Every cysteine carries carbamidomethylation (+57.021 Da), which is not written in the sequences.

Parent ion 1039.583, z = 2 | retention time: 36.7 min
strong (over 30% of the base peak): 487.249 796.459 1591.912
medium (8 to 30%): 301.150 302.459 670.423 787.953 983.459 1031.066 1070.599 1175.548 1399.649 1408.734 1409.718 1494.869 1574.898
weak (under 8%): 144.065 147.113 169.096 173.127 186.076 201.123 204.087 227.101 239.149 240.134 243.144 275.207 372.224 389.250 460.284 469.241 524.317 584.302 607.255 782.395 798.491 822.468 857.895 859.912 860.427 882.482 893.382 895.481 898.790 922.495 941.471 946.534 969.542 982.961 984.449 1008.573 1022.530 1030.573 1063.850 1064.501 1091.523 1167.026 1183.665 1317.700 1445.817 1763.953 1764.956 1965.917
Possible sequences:
#1 SVKGDPPTLLTGNGAPIANKK [confident]
Mods: none
Molecular formula: C91H156N26O29
Intensity explained: 76%
Backbone bonds with an ion: 15 of 20
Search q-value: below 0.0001
Protein match: Catalase (A0A7M7QCG1)
Position in protein: 121-141
Order not shown by the fragments: S1-V2, P7-T8, G12-N13, G14-A15, P16-I17
Fragment assignments: {"147.11": "y1", "169.10": "b2-H2O", "243.14": "internal NK", "275.21": "y2", "301.15": "internal KGD", "372.22": "b4", "389.25": "y3", "460.28": "y4", "469.24": "b5-H2O", "487.25": "b5", "524.32": "internal PIANK", "584.30": "b6", "670.42": "y6", "782.40": "b8", "787.95": "y16-NH3++", "796.46": "y16++", "798.49": "y8", "882.48": "y18++", "895.48": "b9", "946.53": "y19++", "969.54": "y10", "1008.57": "b10", "1030.57": "parent-H2O++", "1031.07": "parent-NH3++", "1070.60": "y11", "1183.67": "y12", "1408.73": "b15", "1494.87": "y15", "1574.90": "y16-NH3", "1591.91": "y16", "1763.95": "y18", "1764.96": "y18 iso1"}

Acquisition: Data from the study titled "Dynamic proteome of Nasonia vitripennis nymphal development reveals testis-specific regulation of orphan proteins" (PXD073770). Taxon: Nasonia vitripennis. Digestion was done with trypsin. The experiment used Q Exactive HF as its mass spectrometer.